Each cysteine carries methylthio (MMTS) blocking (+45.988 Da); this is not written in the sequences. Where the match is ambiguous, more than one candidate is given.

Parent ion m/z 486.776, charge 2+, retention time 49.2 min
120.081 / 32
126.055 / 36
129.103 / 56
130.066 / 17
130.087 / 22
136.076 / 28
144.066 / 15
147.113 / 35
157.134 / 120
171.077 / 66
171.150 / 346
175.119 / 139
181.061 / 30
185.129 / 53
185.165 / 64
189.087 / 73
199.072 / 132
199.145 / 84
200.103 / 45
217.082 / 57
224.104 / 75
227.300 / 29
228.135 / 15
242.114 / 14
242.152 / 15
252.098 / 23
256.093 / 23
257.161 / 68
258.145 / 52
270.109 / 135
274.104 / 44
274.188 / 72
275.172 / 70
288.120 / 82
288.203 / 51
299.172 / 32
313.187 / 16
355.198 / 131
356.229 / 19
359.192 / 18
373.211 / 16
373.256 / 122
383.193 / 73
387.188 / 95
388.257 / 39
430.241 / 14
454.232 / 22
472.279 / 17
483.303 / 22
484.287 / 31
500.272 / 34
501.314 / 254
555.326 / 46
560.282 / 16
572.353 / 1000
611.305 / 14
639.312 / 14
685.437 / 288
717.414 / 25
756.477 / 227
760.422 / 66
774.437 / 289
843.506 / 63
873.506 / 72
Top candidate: ESAIAQVVR (confidence 0.99)
PTMs: none
Matched intensity: 69%
Backbone bonds with an ion: 8 of 8
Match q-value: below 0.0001
Precursor neutral mass: 971.537 Da
Fragment annotation: 572.353 is y(5), 171.150 is int(VV-CO), 685.437 is y(6), 501.314 is y(4), 756.477 is y(7), 175.119 is y(1), 270.109 is b(3)-H2O, 199.072 is b(2)-H2O, 373.256 is y(3), 157.134 is int(AI-CO), 199.145 is int(VV), 288.120 is b(3), 383.193 is b(4)-H2O, 189.087 is a(2), 274.188 is y(2), 257.161 is y(2)-NH3, 843.506 is y(8), 217.082 is b(2), 185.129 is int(AI), 555.326 is y(5)-NH3, 200.103 is int(AQ), 299.172 is int(AQV), 484.287 is y(4)-NH3, 483.303 is y(4)-H2O, 454.232 is b(5)-H2O, 356.229 is y(3)-NH3, 313.187 is int(IAQ), 228.135 is int(QV)

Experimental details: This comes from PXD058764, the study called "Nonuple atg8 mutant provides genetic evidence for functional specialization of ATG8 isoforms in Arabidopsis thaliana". The analysed material came from Arabidopsis thaliana. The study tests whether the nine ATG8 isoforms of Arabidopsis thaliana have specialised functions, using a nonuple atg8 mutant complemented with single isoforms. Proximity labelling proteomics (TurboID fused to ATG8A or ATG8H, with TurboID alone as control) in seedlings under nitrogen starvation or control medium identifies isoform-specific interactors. Seedlings in ½ MS or nitrogen-free ½ MS overnight, 50 µM biotin 1 h; streptavidin pull-down, on-bead trypsin digestion; nanoLC C18 120 min gradient, Orbitrap Exploris 480 DDA with FAIMS (CV −45/−60/−75 V). Recorded for this sample: strain: Col-0; material: seedlings, 7-day-old; extract: streptavidin pull-down of biotinylated proteins, on-bead trypsin digest. Cleavage enzyme: trypsin. Fragmentation: HCD; instrument: Orbitrap Exploris 480.